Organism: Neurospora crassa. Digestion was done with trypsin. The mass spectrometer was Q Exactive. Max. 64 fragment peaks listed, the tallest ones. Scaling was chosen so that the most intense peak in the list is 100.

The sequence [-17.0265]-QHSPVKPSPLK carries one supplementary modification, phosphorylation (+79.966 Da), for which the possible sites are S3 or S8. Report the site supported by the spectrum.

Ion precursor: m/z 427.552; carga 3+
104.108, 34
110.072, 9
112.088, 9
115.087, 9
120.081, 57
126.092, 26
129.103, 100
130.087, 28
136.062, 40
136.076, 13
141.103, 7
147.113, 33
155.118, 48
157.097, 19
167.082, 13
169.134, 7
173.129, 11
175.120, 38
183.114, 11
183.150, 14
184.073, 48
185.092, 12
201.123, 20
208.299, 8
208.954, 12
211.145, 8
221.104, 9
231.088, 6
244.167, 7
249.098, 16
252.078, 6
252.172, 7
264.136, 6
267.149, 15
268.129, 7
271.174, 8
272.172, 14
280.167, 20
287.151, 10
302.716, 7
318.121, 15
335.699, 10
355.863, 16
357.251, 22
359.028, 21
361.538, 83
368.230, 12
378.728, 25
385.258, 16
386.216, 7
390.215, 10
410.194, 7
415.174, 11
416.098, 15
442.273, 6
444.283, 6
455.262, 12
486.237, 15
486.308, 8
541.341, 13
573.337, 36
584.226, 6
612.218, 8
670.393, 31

The peptide is [-17.0265]-QHS[+79.9663]PVKPSPLK; the site is S3. Looking at b(3) at 416.098, y(5) at 541.341 and b(5) at 612.218, the match is with S3, not with S8.

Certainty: secure, 99%
Explained peaks: 110.07 = imm. H, 129.10 = y(1)-H2O, 130.09 = y(1)-NH3, 147.11 = y(1), 221.10 = a(2), 231.09 = b(2)-H2O, 249.10 = b(2), 271.17 = y(5)++, 318.12 = b(3)-H3PO4, 357.25 = y(3), 415.17 = b(4)-H3PO4, 416.10 = b(3), 444.28 = y(4), 541.34 = y(5), 584.23 = a(5), 612.22 = b(5)